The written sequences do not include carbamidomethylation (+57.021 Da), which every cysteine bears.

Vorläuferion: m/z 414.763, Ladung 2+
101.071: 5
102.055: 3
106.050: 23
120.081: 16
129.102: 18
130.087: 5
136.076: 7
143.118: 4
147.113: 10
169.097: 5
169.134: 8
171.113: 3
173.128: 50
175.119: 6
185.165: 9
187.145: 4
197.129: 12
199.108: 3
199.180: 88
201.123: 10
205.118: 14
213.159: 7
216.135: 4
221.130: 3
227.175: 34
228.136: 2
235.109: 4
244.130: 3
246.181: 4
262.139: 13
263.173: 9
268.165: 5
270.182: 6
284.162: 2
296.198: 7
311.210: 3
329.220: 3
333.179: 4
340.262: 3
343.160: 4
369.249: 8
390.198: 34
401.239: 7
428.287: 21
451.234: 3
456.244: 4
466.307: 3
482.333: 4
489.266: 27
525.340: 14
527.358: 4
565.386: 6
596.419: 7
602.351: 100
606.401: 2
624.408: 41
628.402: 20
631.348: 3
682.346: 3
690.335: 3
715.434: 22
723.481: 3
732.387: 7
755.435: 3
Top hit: IIIVGADK
Est. probability: 0.50
Lower-ranked matches: IILVGADK, probability 0.50
What each peak is for the first candidate:
101.071: 5 (?)
102.055: 3 (?)
106.050: 23 (?)
120.081: 16 (?)
129.102: 18 (y1-H2O)
130.087: 5 (y1-NH3)
136.076: 7 (?)
143.118: 4 (?)
147.113: 10 (y1)
169.097: 5 (?)
169.134: 8 (?)
171.113: 3 (?)
173.128: 50 (?)
175.119: 6 (?)
185.165: 9 (IV-CO internal)
187.145: 4 (?)
197.129: 12 (?)
199.108: 3 (?)
199.180: 88 (a2)
201.123: 10 (?)
205.118: 14 (?)
213.159: 7 (IV internal)
216.135: 4 (?)
221.130: 3 (?)
227.175: 34 (b2)
228.136: 2 (VGA internal)
235.109: 4 (?)
244.130: 3 (y2-H2O)
246.181: 4 (?)
262.139: 13 (y2)
263.173: 9 (?)
268.165: 5 (?)
270.182: 6 (IVG internal)
284.162: 2 (?)
296.198: 7 (?)
311.210: 3 (?)
329.220: 3 (?)
333.179: 4 (y3)
340.262: 3 (b3)
343.160: 4 (VGAD internal)
369.249: 8 (?)
390.198: 34 (y4)
401.239: 7 (?)
428.287: 21 (?)
451.234: 3 (?)
456.244: 4 (?)
466.307: 3 (?)
482.333: 4 (?)
489.266: 27 (y5)
525.340: 14 (?)
527.358: 4 (?)
565.386: 6 (?)
596.419: 7 (?)
602.351: 100 (y6)
606.401: 2 (?)
624.408: 41 (?)
628.402: 20 (?)
631.348: 3 (?)
682.346: 3 (?)
690.335: 3 (?)
715.434: 22 (y7)
723.481: 3 (?)
732.387: 7 (?)
755.435: 3 (?)

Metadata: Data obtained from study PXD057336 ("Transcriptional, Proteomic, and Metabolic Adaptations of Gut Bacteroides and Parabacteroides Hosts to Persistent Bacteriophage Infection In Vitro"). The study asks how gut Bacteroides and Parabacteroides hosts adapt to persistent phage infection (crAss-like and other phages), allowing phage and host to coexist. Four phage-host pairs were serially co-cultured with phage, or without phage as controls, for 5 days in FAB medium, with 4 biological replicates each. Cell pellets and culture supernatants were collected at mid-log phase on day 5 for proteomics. Digestion protease: trypsin. The spectra come from Orbitrap Exploris 480, and fragmentation was by HCD.